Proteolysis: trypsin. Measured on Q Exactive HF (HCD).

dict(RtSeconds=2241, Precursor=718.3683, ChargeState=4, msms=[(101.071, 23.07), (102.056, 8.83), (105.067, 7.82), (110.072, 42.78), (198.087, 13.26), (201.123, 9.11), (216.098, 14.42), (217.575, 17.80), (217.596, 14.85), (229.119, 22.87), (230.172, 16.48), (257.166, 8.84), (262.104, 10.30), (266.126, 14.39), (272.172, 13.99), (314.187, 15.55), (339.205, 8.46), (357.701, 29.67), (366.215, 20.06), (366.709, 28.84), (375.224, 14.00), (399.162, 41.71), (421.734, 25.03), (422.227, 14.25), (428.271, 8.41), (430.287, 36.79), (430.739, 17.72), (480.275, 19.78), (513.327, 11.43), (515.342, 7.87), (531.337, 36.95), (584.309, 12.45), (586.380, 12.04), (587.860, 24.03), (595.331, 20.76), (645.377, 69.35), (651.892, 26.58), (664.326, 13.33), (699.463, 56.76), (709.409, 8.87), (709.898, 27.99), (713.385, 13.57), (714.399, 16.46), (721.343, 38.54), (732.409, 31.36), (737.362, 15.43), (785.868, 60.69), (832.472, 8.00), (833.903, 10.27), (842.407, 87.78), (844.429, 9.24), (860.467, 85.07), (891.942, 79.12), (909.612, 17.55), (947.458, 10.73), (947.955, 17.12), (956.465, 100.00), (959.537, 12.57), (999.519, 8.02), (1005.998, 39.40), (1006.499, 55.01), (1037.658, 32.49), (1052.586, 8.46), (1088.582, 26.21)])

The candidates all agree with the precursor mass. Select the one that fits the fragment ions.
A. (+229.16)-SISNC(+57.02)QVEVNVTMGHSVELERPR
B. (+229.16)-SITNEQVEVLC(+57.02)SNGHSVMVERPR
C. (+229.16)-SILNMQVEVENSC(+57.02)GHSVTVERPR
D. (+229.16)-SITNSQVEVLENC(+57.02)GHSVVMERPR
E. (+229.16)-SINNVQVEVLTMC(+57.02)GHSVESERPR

D, namely (+229.16)-SITNSQVEVLENC(+57.02)GHSVVMERPR. Count the b and y ions that match: 3 for A, 6 for B, 3 for C, 17 for D and 3 for E.

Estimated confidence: 99%
Fragment annotation:
y16++	956.465
y14++	842.407
b6	860.467
y15++	891.942
b4	645.377
y13++	785.868
y17++ iso1	1006.499
immonium H	110.072
y17++	1005.998
y12++	721.343
b3	531.337
b2	430.287
b5	732.409
b8	1088.582
immonium Q	101.071
internal VE	229.119
y16-NH3++	947.955
tag ion	230.172
b5-H2O	714.399
internal TN	216.098
y2	272.172
y11++	664.326
internal TN-H2O	198.087
b7	959.537
y10++	584.309
b3-H2O	513.327
y16-H2O++	947.458
internal VE-CO	201.123
immonium E	102.056
y3	428.271
a6	832.472